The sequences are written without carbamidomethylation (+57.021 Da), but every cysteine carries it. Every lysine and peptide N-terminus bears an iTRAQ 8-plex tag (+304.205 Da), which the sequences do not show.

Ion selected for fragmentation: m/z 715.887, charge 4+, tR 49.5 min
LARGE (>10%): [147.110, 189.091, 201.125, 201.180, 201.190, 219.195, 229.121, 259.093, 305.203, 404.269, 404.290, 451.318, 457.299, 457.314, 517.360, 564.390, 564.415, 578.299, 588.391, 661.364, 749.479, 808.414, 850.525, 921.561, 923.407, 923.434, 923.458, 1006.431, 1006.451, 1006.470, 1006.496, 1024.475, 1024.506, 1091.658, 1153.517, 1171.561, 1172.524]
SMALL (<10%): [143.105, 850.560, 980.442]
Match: SGETEDTFIADLSVGLATGQIK (prob. 90%)
Modified residues: only the fixed ones
Chemical formula: C111[13C]14H206N30[15N]2O43
Bond coverage: 10 of 21
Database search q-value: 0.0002
Neutral mass: 2859.519 Da
Matched peaks:
201.125: internal LS
451.318: y1
578.299: b3
749.479: y4
808.414: b5
850.525: y5
921.561: y6
923.434: b6
1006.470: b7-H2O
1024.475: b7
1091.658: y8
1153.517: b8-H2O
1171.561: b8

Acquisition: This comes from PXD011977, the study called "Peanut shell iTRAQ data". organism=Arachis hypogaea. The sample: run type: fraction series; material: shell; extract: high-pH reversed-phase peptide fraction; itraq channels: mixed treatment conditions. Digestion of the proteins employed trypsin. Spectrometer: TripleTOF 5600.